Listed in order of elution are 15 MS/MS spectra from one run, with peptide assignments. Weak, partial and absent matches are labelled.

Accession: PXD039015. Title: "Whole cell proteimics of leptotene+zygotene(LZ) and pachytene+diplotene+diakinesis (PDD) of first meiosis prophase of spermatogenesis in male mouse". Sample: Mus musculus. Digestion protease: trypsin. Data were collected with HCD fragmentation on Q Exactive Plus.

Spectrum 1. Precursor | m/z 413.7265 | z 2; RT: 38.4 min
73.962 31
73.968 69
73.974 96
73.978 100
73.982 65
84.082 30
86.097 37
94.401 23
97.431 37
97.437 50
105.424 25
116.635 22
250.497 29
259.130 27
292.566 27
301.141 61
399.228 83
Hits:
  LEGVSGHK (60%)
Annotated peaks:
73.962 31 n/a
73.968 69 n/a
73.974 96 n/a
73.978 100 n/a
73.982 65 n/a
84.082 30 imm K-NH3
86.097 37 imm L/I
94.401 23 n/a
97.431 37 n/a
97.437 50 n/a
105.424 25 n/a
116.635 22 n/a
250.497 29 n/a
259.130 27 n/a
292.566 27 n/a
301.141 61 n/a
399.228 83 b4

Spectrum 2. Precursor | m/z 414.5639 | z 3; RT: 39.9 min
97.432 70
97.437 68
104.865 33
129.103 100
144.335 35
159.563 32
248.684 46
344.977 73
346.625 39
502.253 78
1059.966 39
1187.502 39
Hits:
  KKAPVTDPEEK (60%)
Annotated peaks:
97.432 70 n/a
97.437 68 n/a
104.865 33 n/a
129.103 100 b2++
144.335 35 n/a
159.563 32 n/a
248.684 46 n/a
344.977 73 n/a
346.625 39 n/a
502.253 78 y4
1059.966 39 n/a
1187.502 39 n/a

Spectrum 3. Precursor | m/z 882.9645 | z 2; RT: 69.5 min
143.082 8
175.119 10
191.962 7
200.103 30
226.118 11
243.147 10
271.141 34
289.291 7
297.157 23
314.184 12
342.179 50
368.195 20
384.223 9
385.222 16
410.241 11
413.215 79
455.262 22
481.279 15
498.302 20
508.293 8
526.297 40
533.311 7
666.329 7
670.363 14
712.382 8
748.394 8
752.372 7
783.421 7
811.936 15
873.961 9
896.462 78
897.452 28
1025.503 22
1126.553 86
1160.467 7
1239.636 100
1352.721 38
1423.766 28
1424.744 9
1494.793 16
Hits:
  AAGAAAIITEPEHTKER (90%)
Calculated monoisotopic mass: 1763.9166 Da; Protein match: Protein RCC2 (Rcc2, Q8BK67)
Annotated peaks:
143.082 8 b2
175.119 10 y1
191.962 7 n/a
200.103 30 b3
226.118 11 n/a
243.147 10 a4
271.141 34 b4
289.291 7 n/a
297.157 23 n/a
314.184 12 a5
342.179 50 b5
368.195 20 n/a
384.223 9 n/a
385.222 16 a6
410.241 11 n/a
413.215 79 b6
455.262 22 n/a
481.279 15 n/a
498.302 20 a7
508.293 8 b7-H2O
526.297 40 b7
533.311 7 y4
666.329 7 n/a
670.363 14 y5
712.382 8 y12++
748.394 8 n/a
752.372 7 n/a
783.421 7 y14++
811.936 15 y15++
873.961 9 precursor-H2O++
896.462 78 y7
897.452 28 n/a
1025.503 22 y8
1126.553 86 y9
1160.467 7 n/a
1239.636 100 y10
1352.721 38 y11
1423.766 28 y12
1424.744 9 n/a
1494.793 16 y13

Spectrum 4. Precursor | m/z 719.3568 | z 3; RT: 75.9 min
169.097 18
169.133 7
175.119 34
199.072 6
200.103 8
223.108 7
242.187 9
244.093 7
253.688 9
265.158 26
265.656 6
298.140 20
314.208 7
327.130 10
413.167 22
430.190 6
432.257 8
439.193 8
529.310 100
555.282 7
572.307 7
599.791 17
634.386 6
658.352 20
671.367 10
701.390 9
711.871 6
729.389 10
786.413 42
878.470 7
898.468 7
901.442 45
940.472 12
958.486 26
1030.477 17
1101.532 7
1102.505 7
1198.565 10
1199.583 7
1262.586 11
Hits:
  IKSENVEGTPAEDGAEPGSLR (99%)
Calculated monoisotopic mass: 2155.0393 Da; Protein match: DNA topoisomerase 2-alpha (Top2a, Q01320)
Annotated peaks:
169.097 18 internal PA
169.133 7 n/a
175.119 34 y1
199.072 6 n/a
200.103 8 n/a
223.108 7 n/a
242.187 9 b2
244.093 7 internal EN
253.688 9 n/a
265.158 26 y5++
265.656 6 n/a
298.140 20 internal PAE
314.208 7 n/a
327.130 10 n/a
413.167 22 internal PAED
430.190 6 n/a
432.257 8 y4
439.193 8 n/a
529.310 100 y5
555.282 7 b5-NH3
572.307 7 b5
599.791 17 y12++
634.386 6 n/a
658.352 20 y6
671.367 10 b6
701.390 9 n/a
711.871 6 n/a
729.389 10 y7
786.413 42 y8
878.470 7 n/a
898.468 7 n/a
901.442 45 y9
940.472 12 b9-H2O
958.486 26 b9
1030.477 17 y10
1101.532 7 n/a
1102.505 7 n/a
1198.565 10 y12
1199.583 7 n/a
1262.586 11 n/a

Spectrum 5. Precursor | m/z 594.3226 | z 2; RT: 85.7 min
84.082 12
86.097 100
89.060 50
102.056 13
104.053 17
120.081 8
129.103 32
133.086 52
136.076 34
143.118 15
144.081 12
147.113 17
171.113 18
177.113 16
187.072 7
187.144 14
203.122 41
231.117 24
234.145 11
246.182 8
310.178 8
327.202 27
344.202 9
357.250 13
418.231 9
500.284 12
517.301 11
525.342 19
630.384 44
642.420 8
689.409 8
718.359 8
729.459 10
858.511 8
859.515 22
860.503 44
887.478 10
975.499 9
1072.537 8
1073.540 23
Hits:
  (ac)-MEDKPLVVSK (90%)
Calculated monoisotopic mass: 1186.6268 Da
Annotated peaks:
84.082 12 imm K-NH3
86.097 100 imm L/I
89.060 50 n/a
102.056 13 imm E
104.053 17 imm M
120.081 8 n/a
129.103 32 y1-H2O
133.086 52 n/a
136.076 34 n/a
143.118 15 n/a
144.081 12 n/a
147.113 17 y1
171.113 18 n/a
177.113 16 n/a
187.072 7 n/a
187.144 14 n/a
203.122 41 n/a
231.117 24 n/a
234.145 11 y2
246.182 8 n/a
310.178 8 n/a
327.202 27 n/a
344.202 9 n/a
357.250 13 n/a
418.231 9 n/a
500.284 12 n/a
517.301 11 n/a
525.342 19 n/a
630.384 44 n/a
642.420 8 y6
689.409 8 n/a
718.359 8 n/a
729.459 10 n/a
858.511 8 n/a
859.515 22 n/a
860.503 44 n/a
887.478 10 n/a
975.499 9 n/a
1072.537 8 n/a
1073.540 23 n/a

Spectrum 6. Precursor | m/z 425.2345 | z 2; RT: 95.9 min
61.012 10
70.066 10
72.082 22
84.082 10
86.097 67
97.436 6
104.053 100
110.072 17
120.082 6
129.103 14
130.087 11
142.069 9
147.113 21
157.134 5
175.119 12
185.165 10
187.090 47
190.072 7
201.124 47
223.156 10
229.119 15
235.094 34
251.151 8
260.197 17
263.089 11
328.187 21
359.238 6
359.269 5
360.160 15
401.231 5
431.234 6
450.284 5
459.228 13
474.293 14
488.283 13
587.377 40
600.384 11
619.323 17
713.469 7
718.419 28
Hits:
  MMIDVIK (99%)
Calculated monoisotopic mass: 848.4500 Da; Protein match: Structural maintenance of chromosomes protein 1B (Smc1b, Q920F6)
Annotated peaks:
61.012 10 n/a
70.066 10 n/a
72.082 22 imm V
84.082 10 imm K-NH3
86.097 67 imm L/I
97.436 6 n/a
104.053 100 imm M
110.072 17 n/a
120.082 6 n/a
129.103 14 y1-H2O
130.087 11 y1-NH3
142.069 9 n/a
147.113 21 y1
157.134 5 n/a
175.119 12 n/a
185.165 10 n/a
187.090 47 n/a
190.072 7 n/a
201.124 47 n/a
223.156 10 n/a
229.119 15 n/a
235.094 34 a2
251.151 8 n/a
260.197 17 y2
263.089 11 b2
328.187 21 internal IDV
359.238 6 n/a
359.269 5 y3
360.160 15 n/a
401.231 5 n/a
431.234 6 n/a
450.284 5 n/a
459.228 13 internal MIDV
474.293 14 y4
488.283 13 n/a
587.377 40 y5
600.384 11 n/a
619.323 17 n/a
713.469 7 n/a
718.419 28 y6
Probably mixed in: DLMEAIR (2+, m/z 424.22): 175.119 (y1) | 229.119 (b2) | 359.238 (y3) | 360.160 (b3) | 488.283 (y4) | 619.323 (y5)

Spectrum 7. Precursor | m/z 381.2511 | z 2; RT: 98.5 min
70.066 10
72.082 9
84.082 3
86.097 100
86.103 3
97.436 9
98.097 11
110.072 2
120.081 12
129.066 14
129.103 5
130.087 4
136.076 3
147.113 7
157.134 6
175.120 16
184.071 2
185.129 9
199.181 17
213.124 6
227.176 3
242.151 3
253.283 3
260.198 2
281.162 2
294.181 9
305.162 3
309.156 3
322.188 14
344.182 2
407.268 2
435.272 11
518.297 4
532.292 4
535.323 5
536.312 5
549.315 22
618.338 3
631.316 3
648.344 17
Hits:
  ALGLLFK (99%)
Calculated monoisotopic mass: 760.4847 Da; Protein match: F-box only protein 47 (Fbxo47, A2A6H3)
Annotated peaks:
70.066 10 n/a
72.082 9 n/a
84.082 3 imm K-NH3
86.097 100 imm L/I
86.103 3 n/a
97.436 9 n/a
98.097 11 n/a
110.072 2 n/a
120.081 12 imm F
129.066 14 n/a
129.103 5 y1-H2O
130.087 4 y1-NH3
136.076 3 n/a
147.113 7 y1
157.134 6 a2
175.120 16 n/a
184.071 2 n/a
185.129 9 b2
199.181 17 internal LL-CO
213.124 6 n/a
227.176 3 internal LL
242.151 3 b3
253.283 3 n/a
260.198 2 n/a
281.162 2 n/a
294.181 9 y2
305.162 3 n/a
309.156 3 n/a
322.188 14 n/a
344.182 2 n/a
407.268 2 y3
435.272 11 n/a
518.297 4 n/a
532.292 4 n/a
535.323 5 n/a
536.312 5 n/a
549.315 22 n/a
618.338 3 n/a
631.316 3 n/a
648.344 17 n/a

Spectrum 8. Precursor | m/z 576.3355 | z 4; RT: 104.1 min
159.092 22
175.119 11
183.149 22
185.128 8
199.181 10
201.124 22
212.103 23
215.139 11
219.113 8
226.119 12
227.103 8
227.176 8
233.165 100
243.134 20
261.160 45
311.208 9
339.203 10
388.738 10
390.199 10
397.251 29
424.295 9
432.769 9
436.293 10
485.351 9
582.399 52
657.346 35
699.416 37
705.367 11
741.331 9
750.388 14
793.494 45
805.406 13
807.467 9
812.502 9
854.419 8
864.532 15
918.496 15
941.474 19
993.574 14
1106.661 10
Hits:
  FLEPEKPELILEAPNPPLKK (90%)
Calculated monoisotopic mass: 2301.2984 Da; Protein match: tRNA pseudouridine synthase Pus10 (Pus10, Q9D3U0)
Annotated peaks:
159.092 22 n/a
175.119 11 n/a
183.149 22 n/a
185.128 8 n/a
199.181 10 internal LI-CO
201.124 22 n/a
212.103 23 internal PN
215.139 11 internal LE-CO
219.113 8 n/a
226.119 12 n/a
227.103 8 internal EP
227.176 8 internal LI
233.165 100 a2
243.134 20 internal LE
261.160 45 b2
311.208 9 n/a
339.203 10 n/a
388.738 10 y7-NH3++
390.199 10 b3
397.251 29 y7++
424.295 9 n/a
432.769 9 y8++
436.293 10 internal PPLK
485.351 9 n/a
582.399 52 y5
657.346 35 n/a
699.416 37 n/a
705.367 11 n/a
741.331 9 n/a
750.388 14 n/a
793.494 45 y7
805.406 13 n/a
807.467 9 n/a
812.502 9 n/a
854.419 8 n/a
864.532 15 y8
918.496 15 n/a
941.474 19 n/a
993.574 14 y9
1106.661 10 y10
Probably mixed in: GPALLPLSAGVR (2+, m/z 575.85): 175.119 (y1) | 226.119 (b3) | 339.203 (b4) | 699.416 (y7) | 812.502 (y8)

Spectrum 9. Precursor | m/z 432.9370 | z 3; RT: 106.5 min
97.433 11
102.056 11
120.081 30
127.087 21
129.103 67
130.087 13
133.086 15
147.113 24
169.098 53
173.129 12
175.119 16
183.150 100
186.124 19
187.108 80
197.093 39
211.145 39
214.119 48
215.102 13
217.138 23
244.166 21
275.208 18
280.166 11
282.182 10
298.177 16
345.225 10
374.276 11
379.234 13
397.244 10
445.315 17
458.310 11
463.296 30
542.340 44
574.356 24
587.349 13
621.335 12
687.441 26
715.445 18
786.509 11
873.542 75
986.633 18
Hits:
  VNPLSVLEAVKK (99%)
Calculated monoisotopic mass: 1295.7813 Da; Protein match: Peroxiredoxin-like 2A (Prxl2a, Q9CYH2)
Annotated peaks:
97.433 11 n/a
102.056 11 imm E
120.081 30 n/a
127.087 21 n/a
129.103 67 y1-H2O
130.087 13 y1-NH3
133.086 15 n/a
147.113 24 y1
169.098 53 n/a
173.129 12 n/a
175.119 16 n/a
183.150 100 n/a
186.124 19 a2
187.108 80 n/a
197.093 39 b2-NH3
211.145 39 n/a
214.119 48 b2
215.102 13 n/a
217.138 23 n/a
244.166 21 n/a
275.208 18 y2
280.166 11 internal PLS-H2O
282.182 10 n/a
298.177 16 internal PLS
345.225 10 n/a
374.276 11 y3
379.234 13 n/a
397.244 10 internal PLSV
445.315 17 y4
458.310 11 n/a
463.296 30 n/a
542.340 44 y10++
574.356 24 y5
587.349 13 n/a
621.335 12 n/a
687.441 26 y6
715.445 18 n/a
786.509 11 y7
873.542 75 y8
986.633 18 y9

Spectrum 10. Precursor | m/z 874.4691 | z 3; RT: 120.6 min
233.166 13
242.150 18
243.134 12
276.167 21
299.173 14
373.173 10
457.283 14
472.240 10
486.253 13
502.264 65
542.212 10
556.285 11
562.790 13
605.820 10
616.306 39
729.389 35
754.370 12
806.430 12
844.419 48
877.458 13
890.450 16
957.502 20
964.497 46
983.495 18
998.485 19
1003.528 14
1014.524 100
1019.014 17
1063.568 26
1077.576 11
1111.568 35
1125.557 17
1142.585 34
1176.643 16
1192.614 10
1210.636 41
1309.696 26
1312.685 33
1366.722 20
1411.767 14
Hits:
  KLSQPAEEDLVVGLQGLDLNPETR (99%)
Calculated monoisotopic mass: 2620.3708 Da; Protein match: Protein deacetylase HDAC6 (Hdac6, Q9Z2V5)
Annotated peaks:
233.166 13 n/a
242.150 18 internal LQ
243.134 12 n/a
276.167 21 y2
299.173 14 internal GLQ
373.173 10 n/a
457.283 14 b4
472.240 10 n/a
486.253 13 n/a
502.264 65 y4
542.212 10 internal PAEED
556.285 11 b10++
562.790 13 y10-H2O++
605.820 10 b11++
616.306 39 y5
729.389 35 y6
754.370 12 n/a
806.430 12 n/a
844.419 48 y7
877.458 13 n/a
890.450 16 n/a
957.502 20 y8
964.497 46 n/a
983.495 18 n/a
998.485 19 b9
1003.528 14 n/a
1014.524 100 y9
1019.014 17 n/a
1063.568 26 n/a
1077.576 11 n/a
1111.568 35 b10
1125.557 17 y10-NH3
1142.585 34 y10
1176.643 16 n/a
1192.614 10 b11-H2O
1210.636 41 b11
1309.696 26 b12
1312.685 33 y12
1366.722 20 b13
1411.767 14 y13

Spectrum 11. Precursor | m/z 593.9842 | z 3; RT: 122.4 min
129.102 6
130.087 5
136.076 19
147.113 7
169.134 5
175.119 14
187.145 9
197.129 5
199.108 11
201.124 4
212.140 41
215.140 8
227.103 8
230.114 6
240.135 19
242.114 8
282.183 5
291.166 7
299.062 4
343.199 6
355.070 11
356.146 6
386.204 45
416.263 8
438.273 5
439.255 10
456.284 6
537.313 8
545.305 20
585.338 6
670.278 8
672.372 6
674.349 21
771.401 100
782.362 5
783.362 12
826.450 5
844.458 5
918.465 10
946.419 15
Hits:
  QTLLFSATFPEEIQR (99%)
Calculated monoisotopic mass: 1778.9203 Da; Protein match: ATP-dependent RNA helicase DDX4 (Ddx4, Q61496)
Annotated peaks:
129.102 6 n/a
130.087 5 n/a
136.076 19 n/a
147.113 7 n/a
169.134 5 n/a
175.119 14 y1
187.145 9 internal TL-CO
197.129 5 internal TL-H2O
199.108 11 internal PE-CO
201.124 4 n/a
212.140 41 n/a
215.140 8 internal TL
227.103 8 internal PE
230.114 6 b2
240.135 19 n/a
242.114 8 n/a
282.183 5 n/a
291.166 7 n/a
299.062 4 n/a
343.199 6 b3
355.070 11 n/a
356.146 6 internal PEE
386.204 45 y6++
416.263 8 y3
438.273 5 b4-H2O
439.255 10 b4-NH3
456.284 6 b4
537.313 8 n/a
545.305 20 y4
585.338 6 b5-H2O
670.278 8 n/a
672.372 6 b6-H2O
674.349 21 y5
771.401 100 y6
782.362 5 n/a
783.362 12 n/a
826.450 5 n/a
844.458 5 b8-H2O
918.465 10 y7
946.419 15 n/a

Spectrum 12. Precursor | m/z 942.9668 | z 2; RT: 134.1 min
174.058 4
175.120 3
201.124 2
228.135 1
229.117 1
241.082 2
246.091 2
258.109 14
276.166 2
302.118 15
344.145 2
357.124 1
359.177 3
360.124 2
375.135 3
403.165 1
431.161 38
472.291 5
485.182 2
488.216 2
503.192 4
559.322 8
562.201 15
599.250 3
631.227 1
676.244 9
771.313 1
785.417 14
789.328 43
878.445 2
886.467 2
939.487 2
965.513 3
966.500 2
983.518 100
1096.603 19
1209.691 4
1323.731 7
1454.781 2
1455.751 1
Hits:
  (ac)-MQEMNLLPTPESPVTR (99%)
Calculated monoisotopic mass: 1883.9121 Da; Protein match: 26S proteasome regulatory subunit 6A (Psmc3, O88685)
Annotated peaks:
174.058 4 b1
175.120 3 y1
201.124 2 internal VT
228.135 1 internal NL
229.117 1 n/a
241.082 2 n/a
246.091 2 internal MN
258.109 14 internal QE
276.166 2 y2
302.118 15 b2
344.145 2 n/a
357.124 1 internal EMN-H2O
359.177 3 internal MNL
360.124 2 n/a
375.135 3 internal EMN
403.165 1 a3
431.161 38 b3
472.291 5 y4
485.182 2 n/a
488.216 2 internal EMNL
503.192 4 internal QEMN
559.322 8 y5
562.201 15 b4
599.250 3 n/a
631.227 1 n/a
676.244 9 b5
771.313 1 b6-H2O
785.417 14 y7
789.328 43 b6
878.445 2 n/a
886.467 2 y8
939.487 2 n/a
965.513 3 y9-H2O
966.500 2 y9-NH3
983.518 100 y9
1096.603 19 y10
1209.691 4 y11
1323.731 7 y12
1454.781 2 y13
1455.751 1 n/a

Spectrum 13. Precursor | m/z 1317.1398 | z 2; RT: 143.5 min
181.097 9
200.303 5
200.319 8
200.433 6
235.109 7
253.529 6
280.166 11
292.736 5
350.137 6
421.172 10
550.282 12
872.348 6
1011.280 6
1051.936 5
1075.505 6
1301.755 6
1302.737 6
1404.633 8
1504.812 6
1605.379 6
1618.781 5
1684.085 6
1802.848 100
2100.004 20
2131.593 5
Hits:
  YAIGEPTVPSTLAEEFTYNPFMR (90%)
Calculated monoisotopic mass: 2632.2519 Da; Protein match: Hydroxyacylglutathione hydrolase, mitochondrial (Hagh, Q99KB8)
Annotated peaks:
181.097 9 n/a
200.303 5 n/a
200.319 8 n/a
200.433 6 n/a
235.109 7 b2
253.529 6 n/a
280.166 11 n/a
292.736 5 n/a
350.137 6 n/a
421.172 10 n/a
550.282 12 y4
872.348 6 n/a
1011.280 6 n/a
1051.936 5 n/a
1075.505 6 y8
1301.755 6 n/a
1302.737 6 n/a
1404.633 8 y11
1504.812 6 n/a
1605.379 6 n/a
1618.781 5 n/a
1684.085 6 n/a
1802.848 100 y15
2100.004 20 y18
2131.593 5 n/a

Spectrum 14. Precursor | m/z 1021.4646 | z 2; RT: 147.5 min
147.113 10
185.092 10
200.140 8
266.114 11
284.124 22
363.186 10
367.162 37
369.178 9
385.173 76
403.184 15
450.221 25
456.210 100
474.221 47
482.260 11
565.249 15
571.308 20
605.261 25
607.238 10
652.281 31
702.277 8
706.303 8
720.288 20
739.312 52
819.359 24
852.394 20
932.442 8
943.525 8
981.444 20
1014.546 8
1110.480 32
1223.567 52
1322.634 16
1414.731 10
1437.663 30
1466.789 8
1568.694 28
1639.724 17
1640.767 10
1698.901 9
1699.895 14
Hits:
  (ac)-ASTTAMDVLEELSSDSSEK (99%)
Calculated monoisotopic mass: 2040.9045 Da; Protein match: H2B.W histone 2 (H2bw2, Q9DAB5)
Annotated peaks:
147.113 10 y1
185.092 10 n/a
200.140 8 n/a
266.114 11 n/a
284.124 22 b3-H2O
363.186 10 y3
367.162 37 n/a
369.178 9 n/a
385.173 76 b4-H2O
403.184 15 b4
450.221 25 y4
456.210 100 b5-H2O
474.221 47 b5
482.260 11 n/a
565.249 15 y5
571.308 20 n/a
605.261 25 b6
607.238 10 n/a
652.281 31 y6
702.277 8 b7-H2O
706.303 8 n/a
720.288 20 b7
739.312 52 y7
819.359 24 b8
852.394 20 y8
932.442 8 b9
943.525 8 n/a
981.444 20 y9
1014.546 8 n/a
1110.480 32 y10
1223.567 52 y11
1322.634 16 y12
1414.731 10 n/a
1437.663 30 y13
1466.789 8 n/a
1568.694 28 y14
1639.724 17 y15
1640.767 10 n/a
1698.901 9 n/a
1699.895 14 n/a

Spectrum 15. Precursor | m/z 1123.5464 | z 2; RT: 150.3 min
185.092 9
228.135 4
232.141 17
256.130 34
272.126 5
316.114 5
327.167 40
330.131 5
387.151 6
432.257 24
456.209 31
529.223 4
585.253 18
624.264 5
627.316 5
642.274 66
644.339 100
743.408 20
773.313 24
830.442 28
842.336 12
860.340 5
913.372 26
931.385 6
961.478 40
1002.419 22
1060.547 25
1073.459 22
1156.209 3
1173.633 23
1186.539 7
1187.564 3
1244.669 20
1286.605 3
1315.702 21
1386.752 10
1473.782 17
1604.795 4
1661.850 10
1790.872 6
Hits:
  (ac)-AAAAEEGMSAAALVMSVPDSIGR (99%)
Calculated monoisotopic mass: 2245.0719 Da; Protein match: M-phase phosphoprotein 8 (Mphosph8, Q3TYA6)
Annotated peaks:
185.092 9 b2
228.135 4 a3
232.141 17 y2
256.130 34 b3
272.126 5 internal AAE
316.114 5 internal EEG
327.167 40 b4
330.131 5 internal AEE
387.151 6 internal AEEG
432.257 24 y4
456.209 31 b5
529.223 4 n/a
585.253 18 b6
624.264 5 b7-H2O
627.316 5 y6-NH3
642.274 66 b7
644.339 100 y6
743.408 20 y7
773.313 24 b8
830.442 28 y8
842.336 12 b9-H2O
860.340 5 b9
913.372 26 b10-H2O
931.385 6 b10
961.478 40 y9
1002.419 22 b11
1060.547 25 y10
1073.459 22 b12
1156.209 3 n/a
1173.633 23 y11
1186.539 7 b13
1187.564 3 n/a
1244.669 20 y12
1286.605 3 n/a
1315.702 21 y13
1386.752 10 y14
1473.782 17 y15
1604.795 4 n/a
1661.850 10 y17
1790.872 6 y18